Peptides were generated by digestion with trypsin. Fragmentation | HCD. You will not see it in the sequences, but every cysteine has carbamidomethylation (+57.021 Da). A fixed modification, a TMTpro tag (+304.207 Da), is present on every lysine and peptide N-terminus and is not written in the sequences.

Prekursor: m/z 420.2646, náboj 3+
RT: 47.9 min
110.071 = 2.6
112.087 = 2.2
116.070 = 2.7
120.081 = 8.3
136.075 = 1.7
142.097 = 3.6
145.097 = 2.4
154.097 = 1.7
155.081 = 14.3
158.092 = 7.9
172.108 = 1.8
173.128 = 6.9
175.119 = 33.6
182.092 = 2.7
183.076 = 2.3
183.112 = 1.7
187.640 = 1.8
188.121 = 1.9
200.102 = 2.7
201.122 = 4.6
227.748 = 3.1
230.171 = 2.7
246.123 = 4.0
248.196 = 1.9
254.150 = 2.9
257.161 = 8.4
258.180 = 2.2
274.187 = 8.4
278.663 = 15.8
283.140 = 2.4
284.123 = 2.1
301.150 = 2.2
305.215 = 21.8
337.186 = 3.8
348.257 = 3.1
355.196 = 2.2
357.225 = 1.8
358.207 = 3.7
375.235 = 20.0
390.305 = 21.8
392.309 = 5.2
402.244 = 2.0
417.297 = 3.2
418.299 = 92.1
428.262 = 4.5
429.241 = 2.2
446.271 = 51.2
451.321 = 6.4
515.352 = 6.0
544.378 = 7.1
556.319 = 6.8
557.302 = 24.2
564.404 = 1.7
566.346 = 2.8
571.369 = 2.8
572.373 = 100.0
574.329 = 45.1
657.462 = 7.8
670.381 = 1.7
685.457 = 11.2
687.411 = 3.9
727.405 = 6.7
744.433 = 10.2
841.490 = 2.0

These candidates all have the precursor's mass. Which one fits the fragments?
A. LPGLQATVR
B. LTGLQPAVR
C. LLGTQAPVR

It's A: LPGLQATVR. The matched b and y ions number 13 for A, 4 for B and 4 for C.

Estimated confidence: near certain, 99%
Peaks accounted for:
b3 572.373
b1 418.299
y4 446.271
y5 574.329
y1 175.119
y5-NH3 557.302
cleaved tag 305.215
a1 390.305
y3 375.235
y5-H2O²⁺ 278.663
int(PG) 155.081
b4 685.457
y7 744.433
y2-NH3 257.161
y2 274.187
y1-NH3 158.092
a4 657.462
a3 544.378
int(TV-CO) 173.128
y5-H2O 556.319
y7-NH3 727.405
b2 515.352
int(TV) 201.122
y4-H2O 428.262
y6 687.411
y3-NH3 358.207
int(QA) 200.102
int(QAT-H2O) 283.140
y4-NH3 429.241
imm. R-NH3 112.087
int(QAT) 301.150
y8 841.490
y3²⁺ 188.121
int(QA-CO) 172.108
y3-H2O 357.225
int(TV-H2O) 183.112
y6-NH3 670.381